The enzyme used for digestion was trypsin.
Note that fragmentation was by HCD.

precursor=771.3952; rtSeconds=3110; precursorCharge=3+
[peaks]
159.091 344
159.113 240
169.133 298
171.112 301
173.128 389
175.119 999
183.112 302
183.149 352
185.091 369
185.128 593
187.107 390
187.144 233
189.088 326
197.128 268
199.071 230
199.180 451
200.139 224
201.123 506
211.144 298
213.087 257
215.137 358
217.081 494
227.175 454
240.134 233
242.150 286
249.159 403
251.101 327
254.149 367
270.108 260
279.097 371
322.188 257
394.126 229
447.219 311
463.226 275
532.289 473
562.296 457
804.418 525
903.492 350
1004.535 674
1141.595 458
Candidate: ALSEAGLSVDDIHTVEIVGSGSR
Confidence: 90%
Other contenders: -
PTMs: none | Elemental formula: C97H162N28O37 | Error: -0.8 ppm | Matched intensity: 33% | Cleavages seen: 8 of 22 | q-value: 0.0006 | Measured neutral mass: 2311.164 Da
Interpreted peaks:
- 175.119: y1
- 185.128: b2
- 242.150: int AGL
- 254.149: b3-H2O
- 463.226: y5
- 562.296: y6
- 804.418: y8
- 903.492: y9
- 1004.535: y10
- 1141.595: y11